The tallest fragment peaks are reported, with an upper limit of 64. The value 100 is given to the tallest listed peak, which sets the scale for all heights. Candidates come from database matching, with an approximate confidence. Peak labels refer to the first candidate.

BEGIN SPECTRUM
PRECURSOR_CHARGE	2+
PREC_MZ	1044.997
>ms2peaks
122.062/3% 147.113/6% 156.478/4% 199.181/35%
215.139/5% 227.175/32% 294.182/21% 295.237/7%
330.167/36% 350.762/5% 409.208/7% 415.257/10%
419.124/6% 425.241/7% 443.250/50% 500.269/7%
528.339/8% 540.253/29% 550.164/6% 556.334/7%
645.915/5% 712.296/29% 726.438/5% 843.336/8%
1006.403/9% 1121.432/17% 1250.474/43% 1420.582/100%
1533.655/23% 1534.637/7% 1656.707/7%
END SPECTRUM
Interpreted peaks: 147.11 y(1) +K, 294.18 y(2) +F, 409.21 y(3) +D, 540.25 y(4) +M, 712.30 y(6) +GD, 843.34 y(7) +M, 1006.40 y(8) +Y, 1121.43 y(9) +D, 1250.47 y(10) +E, 1420.58 y(12) +GI, 1533.66 y(13) +L, 227.18 b(2) +IL, 443.25 b(4) +TD, 556.33 b(5) +L, 726.44 b(7) +LG, 425.24 b(4)-H2O, 199.18 a(2), 415.26 a(4), 528.34 a(5), 215.14 int. LT, 330.17 int. LTD, 419.12 int. GDMD
Assignment: ILTDLLGIEDYMGDMDFK
Confidence in the match: 0.99
Formula: C93H145N19O31S2 | Calculated monoisotopic mass: 2087.9795 Da | Matched intensity: 91% | Bond coverage: 14 of 17 | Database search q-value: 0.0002 | Measured neutral mass: 2087.979 Da | Residues whose order the peaks leave open: T3-D4, G13-D14

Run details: Species in the dataset: Spodoptera frugiperda and Trichoplusia ni. The sample: strain: High Five; material: cells; extract: tryptic peptides, high pH reversed-phase prefractionated; method: MaxQuant Andromeda peak list, HCD FTMS. The proteins were cleaved with trypsin. Fragments with a clear isotope pattern were recalculated as singly charged ions.